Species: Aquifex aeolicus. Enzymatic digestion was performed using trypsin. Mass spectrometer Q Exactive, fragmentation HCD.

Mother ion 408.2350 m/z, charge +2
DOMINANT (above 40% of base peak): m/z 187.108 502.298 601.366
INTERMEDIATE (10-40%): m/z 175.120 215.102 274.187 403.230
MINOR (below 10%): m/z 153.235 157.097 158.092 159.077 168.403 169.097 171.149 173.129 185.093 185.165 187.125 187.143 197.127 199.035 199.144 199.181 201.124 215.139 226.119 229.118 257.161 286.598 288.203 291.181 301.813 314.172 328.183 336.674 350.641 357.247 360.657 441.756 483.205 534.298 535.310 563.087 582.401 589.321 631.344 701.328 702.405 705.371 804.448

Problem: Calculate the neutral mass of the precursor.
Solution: It comes to 814.455 Da, via (m/z − 1.00728) × 2.

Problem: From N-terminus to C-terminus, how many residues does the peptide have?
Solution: Residue count: 7.

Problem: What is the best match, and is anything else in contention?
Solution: DVVVEVR - 0.99

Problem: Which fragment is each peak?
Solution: 175.120 is y1 | 274.187 is y2 | 403.230 is y3 | 502.298 is y4 | 601.366 is y5 | 215.102 is b2 | 314.172 is b3 | 158.092 is y1-NH3 | 257.161 is y2-NH3 | 187.108 is a2 | 171.149 is internal VV-CO | 199.144 is internal VV | 201.124 is internal VE-CO | 229.118 is internal VE

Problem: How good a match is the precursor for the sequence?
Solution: The mass error is +0.7 ppm, as the calculated m/z is 408.2347.

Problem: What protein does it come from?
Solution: 2-oxoglutarate:ferredoxin oxidoreductase (aq_1166, O67228), residues 188 to 194.

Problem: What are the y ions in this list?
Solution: y1, y2, y3, y4 and y5.